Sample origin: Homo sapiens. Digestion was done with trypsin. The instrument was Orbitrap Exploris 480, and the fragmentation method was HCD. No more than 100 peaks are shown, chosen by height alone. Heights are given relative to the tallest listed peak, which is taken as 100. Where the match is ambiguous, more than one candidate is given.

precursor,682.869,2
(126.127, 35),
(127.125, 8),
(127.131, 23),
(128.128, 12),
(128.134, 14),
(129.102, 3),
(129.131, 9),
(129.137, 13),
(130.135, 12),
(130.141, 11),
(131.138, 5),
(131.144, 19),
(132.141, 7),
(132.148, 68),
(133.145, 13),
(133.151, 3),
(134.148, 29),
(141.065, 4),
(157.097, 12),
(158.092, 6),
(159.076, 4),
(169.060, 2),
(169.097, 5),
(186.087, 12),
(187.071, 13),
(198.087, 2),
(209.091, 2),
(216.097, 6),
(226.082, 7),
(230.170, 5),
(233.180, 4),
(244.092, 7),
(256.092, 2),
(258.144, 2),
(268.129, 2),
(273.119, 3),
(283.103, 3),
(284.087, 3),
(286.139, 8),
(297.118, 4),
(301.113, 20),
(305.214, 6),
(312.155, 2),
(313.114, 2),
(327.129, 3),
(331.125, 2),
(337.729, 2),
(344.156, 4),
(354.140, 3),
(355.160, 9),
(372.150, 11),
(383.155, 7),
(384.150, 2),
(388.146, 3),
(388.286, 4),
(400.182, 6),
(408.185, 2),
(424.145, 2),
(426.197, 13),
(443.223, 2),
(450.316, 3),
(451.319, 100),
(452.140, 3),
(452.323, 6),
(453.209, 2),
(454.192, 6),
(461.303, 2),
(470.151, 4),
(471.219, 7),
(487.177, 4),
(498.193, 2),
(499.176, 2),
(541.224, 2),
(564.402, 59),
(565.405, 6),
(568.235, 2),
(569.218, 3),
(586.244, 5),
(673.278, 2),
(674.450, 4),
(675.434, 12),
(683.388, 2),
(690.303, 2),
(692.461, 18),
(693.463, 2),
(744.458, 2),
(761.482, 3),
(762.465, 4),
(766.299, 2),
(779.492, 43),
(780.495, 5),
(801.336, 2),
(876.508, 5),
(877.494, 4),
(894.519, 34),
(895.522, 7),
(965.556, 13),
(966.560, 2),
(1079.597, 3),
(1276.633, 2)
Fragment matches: 126.13 -> reporter ion, 127.13 -> reporter ion, 127.13 -> reporter ion, 128.13 -> reporter ion, 128.13 -> reporter ion, 129.13 -> reporter ion, 129.14 -> reporter ion, 130.14 -> reporter ion, 130.14 -> reporter ion, 131.14 -> reporter ion, 131.14 -> reporter ion, 132.14 -> reporter ion, 132.15 -> reporter ion, 133.15 -> reporter ion, 133.15 -> reporter ion, 134.15 -> reporter ion, 157.10 -> b2, 158.09 -> internal NA-28, 159.08 -> internal GE-28, 169.06 -> internal GE-18, 186.09 -> internal NA, 187.07 -> internal GE, 198.09 -> internal SQ-18, 216.10 -> internal SQ, 226.08 -> internal EN-18, 244.09 -> internal EN, 258.14 -> a3, 268.13 -> b3-18, 283.10 -> internal GEN-18, 286.14 -> b3, 301.11 -> internal GEN, 305.21 -> cleaved tag, 313.11 -> internal DSQ-18, 331.13 -> internal DSQ, 372.15 -> internal GENA, 383.16 -> b4-17, 388.15 -> internal NADS, 400.18 -> b4, 443.22 -> a5, 451.32 -> y1, 452.32 -> y1 13C, 453.21 -> b5-18, 454.19 -> b5-17, 471.22 -> b5, 564.40 -> y2, 565.41 -> y2 13C, 568.24 -> b6-18, 569.22 -> b6-17, 586.24 -> b6, 673.28 -> b7, 674.45 -> y3-18, 675.43 -> y3-17, 692.46 -> y3, 693.46 -> y3 13C, 761.48 -> y4-18, 762.47 -> y4-17, 779.49 -> y4, 780.50 -> y4 13C, 801.34 -> b8, 876.51 -> y5-18, 877.49 -> y5-17, 894.52 -> y5, 895.52 -> y5 13C, 965.56 -> y6, 966.56 -> y6 13C, 1079.60 -> y7
Proposed sequence: VGENADSQIK(+304.21)
Chance of being right: 99%
Alternatives: none close
Cleavages seen: 8 of 9; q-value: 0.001; Observed mass: 1363.723 Da